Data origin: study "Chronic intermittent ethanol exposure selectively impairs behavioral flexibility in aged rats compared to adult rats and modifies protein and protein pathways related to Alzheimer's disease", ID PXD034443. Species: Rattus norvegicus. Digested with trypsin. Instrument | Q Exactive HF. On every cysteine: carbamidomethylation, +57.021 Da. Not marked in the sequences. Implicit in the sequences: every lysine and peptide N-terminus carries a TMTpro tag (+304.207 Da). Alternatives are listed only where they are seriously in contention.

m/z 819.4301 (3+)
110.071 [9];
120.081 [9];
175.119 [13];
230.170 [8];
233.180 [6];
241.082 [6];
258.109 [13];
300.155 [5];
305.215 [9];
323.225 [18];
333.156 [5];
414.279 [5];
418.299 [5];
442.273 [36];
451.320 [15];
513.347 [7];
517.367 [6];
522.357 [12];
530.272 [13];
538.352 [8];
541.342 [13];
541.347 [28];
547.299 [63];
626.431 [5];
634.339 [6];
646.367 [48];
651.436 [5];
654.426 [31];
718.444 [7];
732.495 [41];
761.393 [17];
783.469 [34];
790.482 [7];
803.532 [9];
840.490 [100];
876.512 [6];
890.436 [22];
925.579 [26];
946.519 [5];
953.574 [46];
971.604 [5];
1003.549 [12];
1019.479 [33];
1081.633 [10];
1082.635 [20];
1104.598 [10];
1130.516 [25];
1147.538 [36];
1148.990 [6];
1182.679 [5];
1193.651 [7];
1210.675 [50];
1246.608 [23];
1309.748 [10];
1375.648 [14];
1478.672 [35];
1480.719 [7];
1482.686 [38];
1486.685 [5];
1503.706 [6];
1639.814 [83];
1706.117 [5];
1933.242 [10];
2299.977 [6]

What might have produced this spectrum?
{"HVLEGLQEVQEEDVPFQR": 0.99}

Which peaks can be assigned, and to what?
175.119 = y1, 547.299 = y4, 646.367 = y5, 761.393 = y6, 890.436 = y7, 1019.479 = y8, 1147.538 = y9, 1246.608 = y10, 1375.648 = y11, 1503.706 = y12, 442.273 = b1, 541.342 = b2, 654.426 = b3, 783.469 = b4, 840.490 = b5, 953.574 = b6, 1081.633 = b7, 1210.675 = b8, 1309.748 = b9, 530.272 = y4-NH3, 1130.516 = y9-NH3, 1486.685 = y12-NH3, 1193.651 = b8-NH3, 414.279 = a1, 513.347 = a2, 626.431 = a3, 925.579 = a6, 1182.679 = a8, 258.109 = internal-QE, 300.155 = internal-LEG, 110.071 = immonium H, 120.081 = immonium F, 305.215 = whole tag

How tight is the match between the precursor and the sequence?
The deviation from the calculated m/z of 819.4295 is +0.7 ppm.

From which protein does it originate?
NFX1-type zinc finger-containing protein 1 (Znfx1, Q7TP99), residues 621 to 638; number of other genes with the same peptide: 1.